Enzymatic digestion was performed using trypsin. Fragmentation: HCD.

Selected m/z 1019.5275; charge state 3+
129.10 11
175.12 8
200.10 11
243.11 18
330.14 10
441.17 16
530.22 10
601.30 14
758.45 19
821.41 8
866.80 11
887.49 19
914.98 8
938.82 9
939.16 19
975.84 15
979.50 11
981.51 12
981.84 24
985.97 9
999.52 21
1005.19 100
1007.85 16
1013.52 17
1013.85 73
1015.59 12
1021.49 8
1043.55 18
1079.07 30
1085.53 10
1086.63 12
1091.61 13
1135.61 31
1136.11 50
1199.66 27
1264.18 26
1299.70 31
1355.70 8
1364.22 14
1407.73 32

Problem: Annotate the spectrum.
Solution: {"y1": 175.12, "internal QA": 200.10, "b2": 243.11, "b3": 330.14, "b4-H2O": 441.17, "b5": 530.22, "y7": 758.45, "b14++": 821.41, "y8": 887.49, "y16++": 914.98, "y25+++": 938.82, "y25+++ isotope": 939.16, "y17++": 979.50, "y26+++": 981.51, "y26+++ isotope": 981.84, "b17++": 985.97, "precursor-H2O+++": 1013.52, "precursor-NH3+++": 1013.85, "y9": 1015.59, "b18++": 1021.49, "y18++": 1043.55, "y19++": 1079.07, "b19++": 1085.53, "y10": 1086.63, "y20++": 1135.61, "y20++ isotope": 1136.11, "y21++": 1199.66, "y22++": 1264.18, "y23++": 1299.70, "y24-NH3++": 1355.70, "y24++": 1364.22, "y25++": 1407.73}

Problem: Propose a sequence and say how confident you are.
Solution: (+43.01)-AQSEAEKLAKERQEAEEAKEALLQASR, almost certain